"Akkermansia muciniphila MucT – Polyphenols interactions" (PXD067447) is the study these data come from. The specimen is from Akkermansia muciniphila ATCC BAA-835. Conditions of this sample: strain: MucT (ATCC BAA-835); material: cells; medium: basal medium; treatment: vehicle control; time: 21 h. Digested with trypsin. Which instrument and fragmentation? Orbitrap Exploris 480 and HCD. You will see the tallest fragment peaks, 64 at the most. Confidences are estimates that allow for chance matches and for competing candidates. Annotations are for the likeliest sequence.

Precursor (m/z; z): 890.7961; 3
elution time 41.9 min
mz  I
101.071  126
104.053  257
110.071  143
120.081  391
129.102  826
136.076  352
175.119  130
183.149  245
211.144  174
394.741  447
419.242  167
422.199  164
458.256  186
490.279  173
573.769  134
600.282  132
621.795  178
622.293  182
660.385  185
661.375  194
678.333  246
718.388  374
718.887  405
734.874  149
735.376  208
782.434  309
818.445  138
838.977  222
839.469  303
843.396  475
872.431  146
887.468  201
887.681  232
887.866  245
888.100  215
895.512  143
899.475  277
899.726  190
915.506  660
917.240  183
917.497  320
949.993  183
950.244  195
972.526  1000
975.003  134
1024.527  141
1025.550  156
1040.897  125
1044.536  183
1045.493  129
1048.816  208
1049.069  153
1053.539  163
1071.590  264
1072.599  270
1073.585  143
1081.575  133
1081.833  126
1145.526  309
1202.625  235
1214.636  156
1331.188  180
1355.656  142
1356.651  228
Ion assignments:
104.053	Imm-M
120.081	Imm-F
175.119	y1+
419.242	y3+
458.256	y9++
490.279	y4+
621.795	b11++
622.293	b11++ isotope
660.385	y6+
678.333	b12++
734.874	b13++
735.376	b13++ isotope
818.445	y8+
872.431	b7+
915.506	y9+
972.526	y10+
1071.590	y11+
1072.599	y11+ isotope
1145.526	b10+
1202.625	y12+
1355.656	b12+
1356.651	b12+ isotope
Peptide: NFRLPEDGDTPIIMVGPGTGIAPFR
ID confidence: very high
Other contenders: -
Modifications: none
Molecular formula: C120H188N32O35S
Calculated monoisotopic mass: 2669.3636 Da
Mass error: +1.1 ppm
Intensity explained: 38%
Backbone bonds with an ion: 13 of 24
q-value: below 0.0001
Precursor neutral mass: 2669.366 Da
Residues whose order the peaks leave open: N1-D7, G8-T10, G18-T19, G20-I21, P23-F24